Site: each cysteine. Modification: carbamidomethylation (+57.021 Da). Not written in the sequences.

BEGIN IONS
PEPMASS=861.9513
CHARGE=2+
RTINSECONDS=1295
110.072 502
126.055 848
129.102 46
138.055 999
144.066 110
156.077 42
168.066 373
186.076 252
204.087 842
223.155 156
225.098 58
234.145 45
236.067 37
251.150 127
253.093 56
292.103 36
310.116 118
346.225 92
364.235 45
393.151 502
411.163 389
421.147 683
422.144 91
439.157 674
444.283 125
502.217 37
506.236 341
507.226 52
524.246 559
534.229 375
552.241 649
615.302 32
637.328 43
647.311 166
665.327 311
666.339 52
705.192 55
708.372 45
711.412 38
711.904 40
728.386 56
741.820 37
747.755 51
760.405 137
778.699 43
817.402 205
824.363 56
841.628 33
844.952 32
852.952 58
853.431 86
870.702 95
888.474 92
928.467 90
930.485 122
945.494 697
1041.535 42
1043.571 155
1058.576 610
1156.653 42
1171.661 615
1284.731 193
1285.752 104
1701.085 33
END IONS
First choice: EGDHIIIGQCRPLSK
Confidence: uncertain, 50%
Other possibilities: EGDHLIIGQCRPLSK, uncertain, 50%
Precursor neutral mass: 1721.888 Da
Explained peaks (top candidate): 945.494 is y8, 421.147 is b4-H2O, 439.157 is b4, 552.241 is b5, 1171.661 is y10, 1058.576 is y9, 524.246 is a5, 110.072 is imm(H), 411.163 is a4, 534.229 is b5-H2O, 665.327 is b6, 1284.731 is y11, 647.311 is b6-H2O, 223.155 is int(HI-CO), 760.405 is y6, 251.150 is int(HI), 444.283 is y4, 310.116 is int(GDH), 888.474 is y7, 928.467 is y8-NH3, 853.431 is prec-NH3^2+, 852.952 is prec-H2O^2+, 225.098 is int(DH-CO), 253.093 is int(DH), 129.102 is y1-H2O, 364.235 is int(HII), 234.145 is y2, 637.328 is a6, 711.412 is y12^2+, 502.217 is int(GQCR)

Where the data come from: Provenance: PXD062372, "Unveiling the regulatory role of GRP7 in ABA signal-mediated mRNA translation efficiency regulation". The biological material was derived from Arabidopsis thaliana. Experimental condition: material: seedlings, 3 days old; strain: Col-0; genotype: pACTIN2::FLAG-eL18y transgenic; extract: anti-FLAG immunoprecipitate; method: in-gel digest, nanoLC-MS/MS Q Exactive. Enzyme used for proteolysis: trypsin. How were the ions fragmented? By HCD.